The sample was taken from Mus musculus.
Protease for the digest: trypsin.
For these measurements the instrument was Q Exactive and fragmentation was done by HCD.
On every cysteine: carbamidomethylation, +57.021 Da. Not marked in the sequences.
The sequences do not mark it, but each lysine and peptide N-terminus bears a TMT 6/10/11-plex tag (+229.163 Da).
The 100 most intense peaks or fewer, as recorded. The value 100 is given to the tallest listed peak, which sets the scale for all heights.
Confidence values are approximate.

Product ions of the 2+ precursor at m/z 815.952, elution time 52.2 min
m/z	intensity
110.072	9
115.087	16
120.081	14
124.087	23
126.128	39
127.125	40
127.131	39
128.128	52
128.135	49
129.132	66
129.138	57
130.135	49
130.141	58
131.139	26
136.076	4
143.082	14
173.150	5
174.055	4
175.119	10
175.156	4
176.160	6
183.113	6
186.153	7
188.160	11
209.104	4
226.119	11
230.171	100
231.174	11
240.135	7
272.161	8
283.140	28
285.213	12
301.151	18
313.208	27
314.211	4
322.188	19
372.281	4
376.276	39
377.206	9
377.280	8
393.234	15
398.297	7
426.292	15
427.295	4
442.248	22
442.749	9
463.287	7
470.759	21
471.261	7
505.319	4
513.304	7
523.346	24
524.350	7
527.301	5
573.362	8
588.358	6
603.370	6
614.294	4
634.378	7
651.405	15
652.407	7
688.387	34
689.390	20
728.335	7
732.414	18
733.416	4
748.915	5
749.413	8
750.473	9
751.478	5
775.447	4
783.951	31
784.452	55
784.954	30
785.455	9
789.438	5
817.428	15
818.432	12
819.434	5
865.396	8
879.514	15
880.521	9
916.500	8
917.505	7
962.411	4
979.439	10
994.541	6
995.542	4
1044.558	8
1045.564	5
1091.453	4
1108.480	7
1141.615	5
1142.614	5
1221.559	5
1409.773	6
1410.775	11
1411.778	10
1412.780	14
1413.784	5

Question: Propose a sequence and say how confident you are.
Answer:
  M[Oxidation]LFDEVQFK, 0.99

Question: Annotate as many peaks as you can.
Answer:
376.276	y1+ +K
523.346	y2+ +F
651.405	y3+ +Q
750.473	y4+ +V
879.514	y5+ +E
994.541	y6+ +D
1141.615	y7+ +F
377.206	b1+ +M[Oxidation]
634.378	y3-NH3+
426.292	b2-CH4SO+
573.362	b3-CH4SO+
688.387	b4-CH4SO+
817.428	b5-CH4SO+
916.500	b6-CH4SO+
1044.558	b7-CH4SO+
783.951	precursor-CH4SO++
120.081	imm F
230.171	cleaved tag
126.128	reporter ion
127.125	reporter ion
127.131	reporter ion
128.128	reporter ion
128.135	reporter ion
129.132	reporter ion
129.138	reporter ion
130.135	reporter ion
130.141	reporter ion
131.139	reporter ion
231.174	cleaved tag M+1
377.280	y1+ M+1
427.295	b2-CH4SO+ M+1
524.350	y2+ M+1
652.407	y3+ M+1
689.390	b4-CH4SO+ M+1
751.478	y4+ M+1
784.452	precursor-CH4SO++ M+1
784.954	precursor-CH4SO++ M+2
785.455	precursor-CH4SO++ M+3
818.432	b5-CH4SO+ M+1
819.434	b5-CH4SO+ M+2
880.521	y5+ M+1
917.505	b6-CH4SO+ M+1
995.542	y6+ M+1
1045.564	b7-CH4SO+ M+1
1142.614	y7+ M+1

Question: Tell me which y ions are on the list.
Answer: y1, y2, y3, y4, y5, y6 and y7.

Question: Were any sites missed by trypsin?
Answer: Zero missed sites.

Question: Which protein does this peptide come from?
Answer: Nesprin-1 (Syne1, Q6ZWR6), residues 7605 to 7613.

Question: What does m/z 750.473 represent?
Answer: What appears at m/z 750.473 is y4+, namely the last 4 residues (VQFK), charge 1+.